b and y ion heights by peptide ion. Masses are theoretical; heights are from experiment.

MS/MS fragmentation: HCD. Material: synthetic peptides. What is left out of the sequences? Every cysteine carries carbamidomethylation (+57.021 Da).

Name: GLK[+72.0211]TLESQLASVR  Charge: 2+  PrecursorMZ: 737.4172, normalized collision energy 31
171.11  26 "b2"
175.12  40 "y1"
274.19  17 "y2"
361.22  31 "y3"
371.23  49 "b3"
401.22  2 "b7 2+"
432.26  34 "y4"
445.24  1 "y8 2+"
472.28  28 "b4"
545.34  16 "y5"
552.31  2 "y10 2+"
585.36  4 "b5"
600.83  2 "b11 2+"
652.36  11 "y11 2+"
714.40  3 "b6"
760.43  35 "y7"
889.47  63 "y8"
929.49  3 "b8"
1002.56  55 "y9"
1103.61  100 "y10"
1113.61  5 "b10"
1200.65  1 "b11"
1303.72  6 "y11"

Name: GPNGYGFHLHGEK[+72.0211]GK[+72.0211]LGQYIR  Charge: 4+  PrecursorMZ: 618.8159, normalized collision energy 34
155.08  6 "b2"
175.12  18 "y1"
226.14  1 "y3 2+"
269.12  3 "b3"
288.20  9 "y2"
326.15  3 "b4"
375.22  1 "y6 2+"
451.27  23 "y3"
489.21  1 "b5"
540.75  1 "b10 2+"
546.23  1 "b6"
569.26  1 "b11 2+"
575.28  1 "b15 3+"
579.32  16 "y4"
633.79  3 "b12 2+"
636.35  100 "y5"
733.84  11 "b13 2+"
749.43  47 "y6"
762.35  18 "b14 2+"
765.41  1 "y12 2+"
821.95  1 "y13 2+"
830.36  2 "b8"
862.41  9 "b15 2+"
890.48  2 "y14 2+"
918.96  1 "b16 2+"
943.44  3 "b9"
949.55  6 "y7"
992.52  2 "y16 2+"
1006.57  6 "y8"
1011.50  1 "b18 2+"
1074.06  1 "y17 2+"
1080.50  5 "b10"
1206.68  1 "y9"
1266.57  5 "b12"
1392.75  2 "y11"
1466.68  1 "b13"
1523.70  3 "b14"
1529.81  1 "y12"

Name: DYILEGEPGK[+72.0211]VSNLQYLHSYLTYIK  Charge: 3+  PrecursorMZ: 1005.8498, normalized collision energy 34
147.11  12 "y1"
260.20  9 "y2"
279.10  100 "b2"
392.18  60 "b3"
423.26  11 "y3"
505.27  6 "b4"
524.31  14 "y4"
637.39  8 "y5"
691.33  6 "b6"
800.46  6 "y6"
828.44  3 "y13 2+"
871.96  3 "y14 2+"
887.49  17 "y7"
921.49  4 "y15 2+"
1024.55  19 "y8"
1050.06  4 "y17 2+"
1098.59  34 "y18 2+"
1137.63  11 "y9"
1191.62  6 "y20 2+"
1256.14  3 "y21 2+"
1300.69  15 "y10"
1312.68  4 "y22 2+"
1378.68  2 "b23 2+"
1428.75  11 "y11"
1541.84  7 "y12"
1655.88  4 "y13"
1742.91  15 "y14"
1841.98  6 "y15"

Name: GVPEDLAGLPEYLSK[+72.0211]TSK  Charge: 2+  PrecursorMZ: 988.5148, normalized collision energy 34
147.11  29 "y1"
535.31  13 "y4"
622.34  24 "y5"
735.42  9 "y6"
898.49  18 "y7"
1124.58  100 "y9"
1237.67  12 "y10"
1294.69  35 "y11"
1365.73  17 "y12"

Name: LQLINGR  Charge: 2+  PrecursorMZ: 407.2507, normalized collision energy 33
175.12  21 "y1"
232.14  6 "y2"
242.15  35 "b2"
346.18  22 "y3"
355.23  3 "b3"
459.27  42 "y4"
572.35  100 "y5"
700.41  16 "y6"

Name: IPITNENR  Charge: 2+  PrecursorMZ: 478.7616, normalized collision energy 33
175.12  6 "y1"
211.14  24 "b2"
289.16  10 "y2"
317.15  1 "y5 2+"
324.23  1 "b3"
373.69  1 "y6 2+"
418.20  3 "y3"
422.22  43 "y7 2+"
425.28  1 "b4"
532.25  12 "y4"
633.30  100 "y5"
746.38  50 "y6"
843.43  37 "y7"

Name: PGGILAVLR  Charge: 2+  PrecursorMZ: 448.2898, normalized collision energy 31
155.08  33 "b2"
175.12  18 "y1"
212.10  42 "b3"
286.20  1 "y5 2+"
288.20  4 "y2"
325.19  29 "b4"
387.27  8 "y3"
438.27  20 "b5"
458.31  34 "y4"
571.39  71 "y5"
608.38  4 "b7"
684.48  5 "y6"
721.46  1 "b8"
741.50  38 "y7"
798.52  100 "y8"

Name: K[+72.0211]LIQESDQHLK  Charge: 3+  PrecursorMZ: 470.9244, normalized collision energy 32
147.11  73 "y1"
199.13  4 "y3 2+"
260.20  39 "y2"
263.16  9 "y4 2+"
278.18  10 "b4 2+"
314.21  100 "b2"
320.67  10 "y5 2+"
342.70  6 "b5 2+"
364.19  35 "y6 2+"
386.22  4 "b6 2+"
397.26  26 "y3"
427.29  85 "b3"
428.71  7 "y7 2+"
492.74  22 "y8 2+"
507.76  1 "b8 2+"
525.31  26 "y4"
549.28  45 "y9 2+"
555.35  38 "b4"
576.29  6 "b9 2+"
605.82  7 "y10 2+"
632.83  4 "b10 2+"
640.34  51 "y5"
684.39  18 "b5"
727.37  59 "y6"
856.42  65 "y7"
886.45  1 "b7"
984.47  25 "y8"
1014.51  3 "b8"